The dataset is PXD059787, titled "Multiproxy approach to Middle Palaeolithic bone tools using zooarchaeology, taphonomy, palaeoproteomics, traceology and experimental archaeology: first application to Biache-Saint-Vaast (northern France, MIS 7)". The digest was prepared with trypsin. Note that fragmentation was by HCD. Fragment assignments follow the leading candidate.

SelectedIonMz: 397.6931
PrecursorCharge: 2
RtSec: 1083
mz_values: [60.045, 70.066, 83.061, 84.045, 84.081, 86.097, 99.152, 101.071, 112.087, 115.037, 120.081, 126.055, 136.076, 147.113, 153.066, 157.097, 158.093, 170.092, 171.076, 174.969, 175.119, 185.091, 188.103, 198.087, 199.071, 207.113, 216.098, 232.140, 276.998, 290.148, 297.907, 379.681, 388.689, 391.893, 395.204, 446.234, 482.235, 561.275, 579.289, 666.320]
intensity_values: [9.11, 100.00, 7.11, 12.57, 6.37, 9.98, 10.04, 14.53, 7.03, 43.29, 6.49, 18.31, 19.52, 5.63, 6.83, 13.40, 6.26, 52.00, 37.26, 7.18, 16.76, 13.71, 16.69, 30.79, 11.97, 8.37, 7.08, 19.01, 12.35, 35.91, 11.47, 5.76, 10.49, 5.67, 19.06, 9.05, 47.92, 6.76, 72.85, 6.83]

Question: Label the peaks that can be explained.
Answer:
mz,ion
175.119,y1
232.140,y2
395.204,y3
482.235,y4
579.289,y5
290.148,y5^2+
666.320,y6
216.098,b2
158.093,y1-NH3
561.275,y5-H2O
198.087,b2-H2O
199.071,b2-NH3
101.071,a1
188.103,a2
388.689,precursor-H2O^2+
157.097,int(SP-CO)
185.091,int(SP)
60.045,imm S
70.066,imm P
84.045,imm Q-NH3
112.087,imm R-NH3
136.076,imm Y

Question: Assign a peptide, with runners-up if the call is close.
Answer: QSPSYGR
Confidence: almost certain, 99%

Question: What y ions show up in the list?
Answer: y1, y2, y3, y4, y5 and y6.